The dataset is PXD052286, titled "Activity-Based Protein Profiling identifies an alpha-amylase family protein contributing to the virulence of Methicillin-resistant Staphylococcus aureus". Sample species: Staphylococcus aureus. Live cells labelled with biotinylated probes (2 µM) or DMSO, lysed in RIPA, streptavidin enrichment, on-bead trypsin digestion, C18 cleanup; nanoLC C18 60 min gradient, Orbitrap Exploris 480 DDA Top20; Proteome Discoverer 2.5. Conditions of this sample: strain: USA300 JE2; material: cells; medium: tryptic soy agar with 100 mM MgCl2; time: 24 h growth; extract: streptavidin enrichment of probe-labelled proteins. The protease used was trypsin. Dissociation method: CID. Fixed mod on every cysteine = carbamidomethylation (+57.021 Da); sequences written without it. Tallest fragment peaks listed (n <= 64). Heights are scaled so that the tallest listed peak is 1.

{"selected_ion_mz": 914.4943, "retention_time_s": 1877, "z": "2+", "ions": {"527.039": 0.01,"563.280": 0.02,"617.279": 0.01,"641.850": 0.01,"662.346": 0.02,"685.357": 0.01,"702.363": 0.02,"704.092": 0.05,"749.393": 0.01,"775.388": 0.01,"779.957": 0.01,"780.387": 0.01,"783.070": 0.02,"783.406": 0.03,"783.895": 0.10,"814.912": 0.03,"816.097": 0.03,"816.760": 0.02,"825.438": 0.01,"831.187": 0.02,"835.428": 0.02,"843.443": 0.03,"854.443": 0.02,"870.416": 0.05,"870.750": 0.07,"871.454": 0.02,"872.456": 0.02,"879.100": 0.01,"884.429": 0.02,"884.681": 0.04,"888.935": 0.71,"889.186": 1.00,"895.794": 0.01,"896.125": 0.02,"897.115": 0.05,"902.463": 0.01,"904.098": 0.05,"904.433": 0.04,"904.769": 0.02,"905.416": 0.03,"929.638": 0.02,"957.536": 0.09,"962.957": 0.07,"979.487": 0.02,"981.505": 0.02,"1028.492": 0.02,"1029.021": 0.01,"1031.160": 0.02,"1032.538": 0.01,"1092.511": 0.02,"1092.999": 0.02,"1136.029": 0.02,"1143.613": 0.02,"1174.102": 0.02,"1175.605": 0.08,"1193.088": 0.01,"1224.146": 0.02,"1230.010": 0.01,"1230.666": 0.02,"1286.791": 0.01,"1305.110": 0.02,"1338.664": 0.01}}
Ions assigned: y6 = 563.280, y7 +V = 662.346, y10 +PVV = 957.536, y13 +SSV = 1230.666, b6 = 685.357, b8 +SV = 871.454, b8 13C = 872.456
Best hit: ELINQSSVPVVVSGTNGK
Certainty: 90%
Molecular formula: C78H134N22O28
Calculated mass: 1826.9738 Da
Cleavages seen: 5 of 17
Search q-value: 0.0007
From protein: Catabolite control protein A (ccpA, P67655)
Position in protein: 133-150
Observed mass: 1826.974 Da
Order not shown by the fragments: E1-Q5, S7-V8, P9-V11, S13-K18